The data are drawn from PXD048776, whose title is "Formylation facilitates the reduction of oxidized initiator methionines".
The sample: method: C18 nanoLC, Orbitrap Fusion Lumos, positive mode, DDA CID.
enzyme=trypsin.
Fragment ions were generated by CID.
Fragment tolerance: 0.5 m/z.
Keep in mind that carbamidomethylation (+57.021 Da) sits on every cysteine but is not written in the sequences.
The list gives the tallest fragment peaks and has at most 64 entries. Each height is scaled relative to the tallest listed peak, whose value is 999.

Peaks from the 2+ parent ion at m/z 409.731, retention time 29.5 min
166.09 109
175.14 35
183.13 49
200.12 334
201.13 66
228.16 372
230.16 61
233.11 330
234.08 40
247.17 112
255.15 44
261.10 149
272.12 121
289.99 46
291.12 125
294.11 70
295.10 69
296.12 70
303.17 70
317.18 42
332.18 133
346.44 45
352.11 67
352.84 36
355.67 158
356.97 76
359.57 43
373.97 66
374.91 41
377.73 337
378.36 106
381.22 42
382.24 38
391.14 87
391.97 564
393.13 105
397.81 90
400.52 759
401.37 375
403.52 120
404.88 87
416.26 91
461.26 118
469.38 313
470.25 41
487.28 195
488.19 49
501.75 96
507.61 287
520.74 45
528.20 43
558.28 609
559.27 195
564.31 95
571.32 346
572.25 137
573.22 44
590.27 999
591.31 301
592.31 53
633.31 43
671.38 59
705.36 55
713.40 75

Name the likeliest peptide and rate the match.
M[Oxidation]IAALQR - near certain

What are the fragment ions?
175.14 (y1); 233.11 (a2); 261.10 (b2); 303.17 (y2); 332.18 (b3); 400.52 (parent-18(2+)); 416.26 (y3); 487.28 (y4); 488.19 (y4+i); 558.28 (y5); 559.27 (y5+i); 671.38 (y6)

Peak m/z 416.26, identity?
m/z 416.26 is y3: the last 3 residues (LQR), charge 1+.

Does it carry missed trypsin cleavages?
None.

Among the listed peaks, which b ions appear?
b2 and b3.

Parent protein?
Protease HtpX (htpX, P65813), residues 238 to 244.